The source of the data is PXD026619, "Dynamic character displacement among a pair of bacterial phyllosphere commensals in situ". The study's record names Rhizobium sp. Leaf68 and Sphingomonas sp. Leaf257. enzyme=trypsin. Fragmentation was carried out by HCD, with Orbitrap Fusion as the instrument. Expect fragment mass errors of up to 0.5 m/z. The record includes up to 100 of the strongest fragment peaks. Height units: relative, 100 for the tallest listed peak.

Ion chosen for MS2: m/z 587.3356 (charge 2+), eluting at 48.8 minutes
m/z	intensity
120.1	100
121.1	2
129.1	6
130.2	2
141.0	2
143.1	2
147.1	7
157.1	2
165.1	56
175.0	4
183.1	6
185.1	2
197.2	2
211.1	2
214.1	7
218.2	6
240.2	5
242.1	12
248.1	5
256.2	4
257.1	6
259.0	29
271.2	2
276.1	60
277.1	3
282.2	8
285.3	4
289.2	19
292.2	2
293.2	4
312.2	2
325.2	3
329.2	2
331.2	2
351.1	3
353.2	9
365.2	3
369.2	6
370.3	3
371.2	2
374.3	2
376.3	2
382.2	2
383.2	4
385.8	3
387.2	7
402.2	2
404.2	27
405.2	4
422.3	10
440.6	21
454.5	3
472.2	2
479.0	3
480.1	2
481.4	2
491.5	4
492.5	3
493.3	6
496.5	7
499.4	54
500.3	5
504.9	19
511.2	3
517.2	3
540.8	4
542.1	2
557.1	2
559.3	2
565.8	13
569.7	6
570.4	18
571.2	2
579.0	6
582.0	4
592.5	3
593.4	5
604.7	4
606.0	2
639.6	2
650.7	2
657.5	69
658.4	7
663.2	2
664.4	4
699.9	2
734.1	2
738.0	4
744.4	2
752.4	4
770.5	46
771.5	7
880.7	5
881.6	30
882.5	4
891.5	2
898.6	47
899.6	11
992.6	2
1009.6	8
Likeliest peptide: FQQLSAPIAAK
Assignment confidence: confident, 99%
Other candidates: n/a
Calculated mass: 1172.6554 Da | Mass error: +1.1 ppm | Explained intensity: 53% | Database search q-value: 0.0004
Assigned peaks:
657.5	y7+
276.1	b2+
499.4	y5+
898.6	y9+
770.5	y8+
881.6	y9-NH3+
259.0	b2-NH3+
404.2	b3+
504.9	y10-H2O++
289.2	y3+
570.4	y6+
899.6	y9+ 13C
1009.6	b10-H2O+ or y10-NH3+
387.2	b3-NH3+
147.1	y1+
658.4	y7+ 13C
771.5	y8+ 13C
218.2	y2+
129.1	y1-H2O+
248.1	a2+
405.2	b3+ 13C
882.5	y9-NH3+ 13C
517.2	b4+
271.2	y3-H2O+
402.2	y4+
571.2	y6+ 13C